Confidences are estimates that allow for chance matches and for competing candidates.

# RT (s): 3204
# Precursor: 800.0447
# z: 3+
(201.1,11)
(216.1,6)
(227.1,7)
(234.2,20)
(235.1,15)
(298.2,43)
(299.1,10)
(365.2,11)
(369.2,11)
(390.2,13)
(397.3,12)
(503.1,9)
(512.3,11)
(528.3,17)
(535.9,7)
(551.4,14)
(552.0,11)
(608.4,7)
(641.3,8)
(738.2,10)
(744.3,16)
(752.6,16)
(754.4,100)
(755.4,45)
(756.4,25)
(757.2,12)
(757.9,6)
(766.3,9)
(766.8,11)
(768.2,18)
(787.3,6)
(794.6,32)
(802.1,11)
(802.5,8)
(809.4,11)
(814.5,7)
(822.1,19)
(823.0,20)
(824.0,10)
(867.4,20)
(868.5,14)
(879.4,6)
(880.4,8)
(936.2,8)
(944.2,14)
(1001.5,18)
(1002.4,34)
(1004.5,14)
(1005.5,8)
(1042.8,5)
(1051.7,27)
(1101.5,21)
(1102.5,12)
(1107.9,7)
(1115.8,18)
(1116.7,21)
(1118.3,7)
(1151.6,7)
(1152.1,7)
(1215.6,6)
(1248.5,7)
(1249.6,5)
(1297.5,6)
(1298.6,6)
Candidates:
* PAEVDEDGKEINPHIPEYMSK: firm, 99%
Molecular formula: C104H160N26O37S
Monoisotopic mass: 2397.1158 Da
Matched intensity: 59%
Bonds covered: 15 of 20
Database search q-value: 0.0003
Ions assigned:
234.2  y2
365.2  y3
528.3  y4
754.4  y6
867.4  y7
1004.5  y8
503.1  y8^2+
1101.5  y9
551.4  y9^2+
1215.6  y10
608.4  y10^2+
822.1  y14^2+
879.4  y15^2+
944.2  y16^2+
1001.5  y17^2+
1115.8  y19^2+
744.3  y19^3+
298.2  b3
397.3  b4
512.3  b5
641.3  b6
535.9  b10^2+
1297.5  b12
766.8  b14^2+
823.0  b15^2+
936.2  b17^2+
216.1  y2-H2O
369.2  a4
755.4  y6 M+1
868.5  y7 M+1
1005.5  y8 M+1
1102.5  y9 M+1
1298.6  b12 M+1

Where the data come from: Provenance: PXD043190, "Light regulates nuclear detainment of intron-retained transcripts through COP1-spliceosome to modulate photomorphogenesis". The material is from Arabidopsis thaliana. The sample: genotype: DCS5 overexpression (YFP tag); treatment: immunoprecipitation bait DCS5 (YFP tag). Protease used: trypsin. Instrument = Orbitrap Fusion; fragmentation = HCD. Fragment tolerance: 0.5 m/z.